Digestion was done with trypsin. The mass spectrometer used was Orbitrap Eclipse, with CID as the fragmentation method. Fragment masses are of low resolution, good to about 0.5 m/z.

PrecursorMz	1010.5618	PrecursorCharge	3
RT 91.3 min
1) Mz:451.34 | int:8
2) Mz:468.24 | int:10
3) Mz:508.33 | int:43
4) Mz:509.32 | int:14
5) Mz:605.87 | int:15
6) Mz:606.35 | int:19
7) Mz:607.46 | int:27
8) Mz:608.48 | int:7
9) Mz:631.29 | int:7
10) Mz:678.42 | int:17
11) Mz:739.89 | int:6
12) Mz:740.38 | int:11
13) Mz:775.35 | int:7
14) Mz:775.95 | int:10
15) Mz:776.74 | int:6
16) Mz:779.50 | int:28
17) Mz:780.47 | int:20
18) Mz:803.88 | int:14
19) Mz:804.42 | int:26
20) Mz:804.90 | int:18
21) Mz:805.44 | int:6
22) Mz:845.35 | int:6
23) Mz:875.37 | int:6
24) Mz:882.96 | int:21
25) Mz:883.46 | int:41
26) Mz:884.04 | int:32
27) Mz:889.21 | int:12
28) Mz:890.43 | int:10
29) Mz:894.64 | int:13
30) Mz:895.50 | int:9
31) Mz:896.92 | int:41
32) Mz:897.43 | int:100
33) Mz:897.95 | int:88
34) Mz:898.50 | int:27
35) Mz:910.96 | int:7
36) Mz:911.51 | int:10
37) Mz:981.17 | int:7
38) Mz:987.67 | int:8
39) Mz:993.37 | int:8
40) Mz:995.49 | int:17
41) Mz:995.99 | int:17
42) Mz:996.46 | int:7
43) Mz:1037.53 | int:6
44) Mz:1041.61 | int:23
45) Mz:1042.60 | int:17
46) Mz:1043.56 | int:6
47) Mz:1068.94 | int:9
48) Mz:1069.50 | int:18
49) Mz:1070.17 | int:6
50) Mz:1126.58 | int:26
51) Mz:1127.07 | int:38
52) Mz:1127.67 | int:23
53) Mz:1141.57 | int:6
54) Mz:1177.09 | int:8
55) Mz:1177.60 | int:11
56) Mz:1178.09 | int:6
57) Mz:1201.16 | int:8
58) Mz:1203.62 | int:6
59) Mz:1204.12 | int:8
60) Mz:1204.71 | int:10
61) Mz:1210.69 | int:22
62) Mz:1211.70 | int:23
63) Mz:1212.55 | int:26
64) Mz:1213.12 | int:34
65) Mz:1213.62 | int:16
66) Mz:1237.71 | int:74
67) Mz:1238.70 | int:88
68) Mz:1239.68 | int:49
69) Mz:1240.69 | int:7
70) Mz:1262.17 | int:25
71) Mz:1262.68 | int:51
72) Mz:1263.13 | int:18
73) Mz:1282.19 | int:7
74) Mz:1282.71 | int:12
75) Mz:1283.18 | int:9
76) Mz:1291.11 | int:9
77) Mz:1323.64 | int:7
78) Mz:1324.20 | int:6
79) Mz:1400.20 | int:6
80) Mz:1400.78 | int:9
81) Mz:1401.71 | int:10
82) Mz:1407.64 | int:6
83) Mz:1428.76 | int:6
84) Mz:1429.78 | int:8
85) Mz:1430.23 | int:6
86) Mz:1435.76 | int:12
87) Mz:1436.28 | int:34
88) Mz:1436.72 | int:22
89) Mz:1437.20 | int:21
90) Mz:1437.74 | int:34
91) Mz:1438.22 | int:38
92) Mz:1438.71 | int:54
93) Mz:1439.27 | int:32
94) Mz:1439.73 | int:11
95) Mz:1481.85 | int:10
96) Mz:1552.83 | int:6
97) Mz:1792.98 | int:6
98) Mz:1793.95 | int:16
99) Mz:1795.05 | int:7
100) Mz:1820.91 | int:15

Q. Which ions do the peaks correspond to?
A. {"451.34": "y(1) +K[TMTpro]", "508.33": "y(2) +G", "607.46": "y(3) +V", "678.42": "y(4) +A", "779.50": "y(5) +T", "894.64": "y(6) +D", "1041.61": "y(7) +F", "1237.71": "y(9) +PV", "910.96": "y(15) 2+", "1127.07": "y(16) 2+ +K[TMTpro]", "468.24": "b(1) +[TMTpro]-Y", "631.29": "b(2) +Y", "1210.69": "b(4) +FK[TMTpro]", "606.35": "b(4) 2+", "739.89": "b(7) 2+ +PGN", "775.35": "b(8) 2+ +A", "804.42": "b(9) 2+ +G", "1792.98": "b(10) +W", "897.43": "b(10) 2+", "995.49": "b(12) 2+ +PV", "1068.94": "b(13) 2+ +F", "1177.09": "b(15) 2+ +DT", "1212.55": "b(16) 2+ +A", "1262.17": "b(17) 2+ +V", "509.32": "y(2) isotope", "608.48": "y(3) isotope", "895.50": "y(6) isotope", "1042.60": "y(7) isotope"}

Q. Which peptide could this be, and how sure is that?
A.
- [TMTpro]-YYFK[TMTpro]PGNAGWPVFDTAVGK[TMTpro] - 99%

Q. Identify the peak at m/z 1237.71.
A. mz=1237.71; ion=y(9); description=the last 9 residues (PVFDTAVGK), charge 1+